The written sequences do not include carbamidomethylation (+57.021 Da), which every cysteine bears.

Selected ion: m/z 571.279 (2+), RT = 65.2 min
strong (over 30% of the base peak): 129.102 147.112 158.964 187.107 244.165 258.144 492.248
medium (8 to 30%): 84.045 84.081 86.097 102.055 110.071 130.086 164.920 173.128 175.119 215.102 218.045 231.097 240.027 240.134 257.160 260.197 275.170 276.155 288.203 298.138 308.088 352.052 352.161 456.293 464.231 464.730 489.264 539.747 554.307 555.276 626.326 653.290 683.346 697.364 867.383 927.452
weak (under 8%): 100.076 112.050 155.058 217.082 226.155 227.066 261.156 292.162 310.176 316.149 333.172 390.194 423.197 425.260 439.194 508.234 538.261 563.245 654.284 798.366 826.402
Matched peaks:
187.107 → a2+
129.102 → y1-H2O+
147.112 → y1+
258.144 → y2-NH3+
84.081 → immonium K-NH3
110.071 → immonium H
130.086 → y1-NH3+
927.452 → y8+
697.364 → y6+
215.102 → b2+
626.326 → y5+
102.055 → immonium E
653.290 → b6+
275.170 → y2+
257.160 → y2-H2O+
84.045 → immonium E-H2O
464.730 → y8++ isotope
464.231 → y8++
352.161 → int(HVD)
298.138 → b3-H2O+
867.383 → b8+
489.264 → y4+
826.402 → y7+
439.194 → int(TEAH)
423.197 → int(AHVD)
316.149 → b3+
390.194 → y3+
Proposed peptides:
- DVTEAHVDQK | confident
PTMs: none
Monoisotopic mass: 1140.5411 Da
Cleavages seen: 8 of 9
Residues the ladder does not order: D1-V2

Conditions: Taxonomy: Danio rerio. Conditions of this sample: material: whole brain homogenate. The protease here was trypsin. The peptides were measured on Q Exactive.